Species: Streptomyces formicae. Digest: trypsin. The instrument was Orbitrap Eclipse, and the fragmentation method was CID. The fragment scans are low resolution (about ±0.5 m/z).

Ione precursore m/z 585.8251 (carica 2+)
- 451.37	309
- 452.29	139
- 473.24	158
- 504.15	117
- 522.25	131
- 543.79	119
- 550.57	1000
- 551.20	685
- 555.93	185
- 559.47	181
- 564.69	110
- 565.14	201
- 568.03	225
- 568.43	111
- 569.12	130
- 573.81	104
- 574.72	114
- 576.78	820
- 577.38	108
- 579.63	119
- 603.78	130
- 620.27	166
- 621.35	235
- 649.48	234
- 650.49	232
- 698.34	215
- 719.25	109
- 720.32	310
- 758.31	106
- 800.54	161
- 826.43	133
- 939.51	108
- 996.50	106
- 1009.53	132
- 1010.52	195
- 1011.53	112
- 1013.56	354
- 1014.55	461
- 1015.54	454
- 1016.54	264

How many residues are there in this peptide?
Its length is 7 residues.

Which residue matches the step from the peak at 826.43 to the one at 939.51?
The peaks are 113.08 apart, matching leucine or isoleucine (L/I) with residue mass 113.08.

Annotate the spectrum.
473.24 (y4); 698.34 (b3 +[TMTpro]-TYE); 826.43 (b4 +Q); 939.51 (b5 +L); 996.50 (b6 +G); 551.20 (b2-H2O); 576.78 (precursor-H2O^2+)

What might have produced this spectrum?
[TMTpro]-TYEQLGR
Assignment confidence: 98%
Also possible: none in contention

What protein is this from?
Glutathione hydrolase proenzyme (KY5_6696, A0A291QJS0), residues 212 to 218.

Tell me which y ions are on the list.
y4.

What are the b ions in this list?
b3, b4, b5 and b6.